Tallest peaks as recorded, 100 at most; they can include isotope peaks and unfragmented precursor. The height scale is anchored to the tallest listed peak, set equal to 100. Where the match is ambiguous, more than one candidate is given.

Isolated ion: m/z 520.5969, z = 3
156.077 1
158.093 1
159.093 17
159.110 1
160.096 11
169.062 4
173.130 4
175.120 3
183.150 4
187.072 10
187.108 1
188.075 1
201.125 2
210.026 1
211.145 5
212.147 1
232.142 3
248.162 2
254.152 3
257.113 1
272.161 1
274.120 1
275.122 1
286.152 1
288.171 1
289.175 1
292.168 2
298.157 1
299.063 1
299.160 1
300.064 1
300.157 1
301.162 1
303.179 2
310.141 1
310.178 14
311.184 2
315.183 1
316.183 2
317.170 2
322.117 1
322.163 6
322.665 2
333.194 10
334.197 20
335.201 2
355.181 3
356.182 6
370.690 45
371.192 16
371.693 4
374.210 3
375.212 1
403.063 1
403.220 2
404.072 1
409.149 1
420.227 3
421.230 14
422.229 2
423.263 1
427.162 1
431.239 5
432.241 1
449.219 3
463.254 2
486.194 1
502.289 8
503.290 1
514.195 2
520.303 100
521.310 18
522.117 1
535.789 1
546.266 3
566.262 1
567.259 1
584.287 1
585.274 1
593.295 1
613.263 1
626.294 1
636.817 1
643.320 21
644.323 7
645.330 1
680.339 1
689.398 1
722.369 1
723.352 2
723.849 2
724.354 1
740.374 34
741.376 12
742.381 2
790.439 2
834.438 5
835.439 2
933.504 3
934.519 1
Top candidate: ISSSN(deam)HVGNSISQTK (fairly confident)
Mods: deamidation on N5
Formula: C63H106N20O26
Precursor mass error: +6.5 ppm
Bond coverage: 9 of 14
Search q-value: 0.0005
Protein: RNA helicase (A0A8R2LZM7)
Position in protein: 7-21
Neutral mass: 1558.769 Da
Explained peaks: {"173.130": "a2+", "201.125": "b2+", "248.162": "y2+", "463.254": "y4+", "535.789": "y10++", "593.295": "y11++", "636.817": "y12++", "680.339": "y13++", "723.849": "y14++", "724.354": "y14++ iso1", "834.438": "y8+", "835.439": "y8+ iso1", "933.504": "y9+"}

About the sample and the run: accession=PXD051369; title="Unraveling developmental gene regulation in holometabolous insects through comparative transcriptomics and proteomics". Taxon: Bombyx mori. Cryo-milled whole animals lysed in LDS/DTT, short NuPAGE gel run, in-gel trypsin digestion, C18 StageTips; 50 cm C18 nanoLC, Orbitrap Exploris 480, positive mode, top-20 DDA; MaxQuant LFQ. The protease here was trypsin. Spectra were acquired by HCD fragmentation; the instrument was Orbitrap Exploris 480.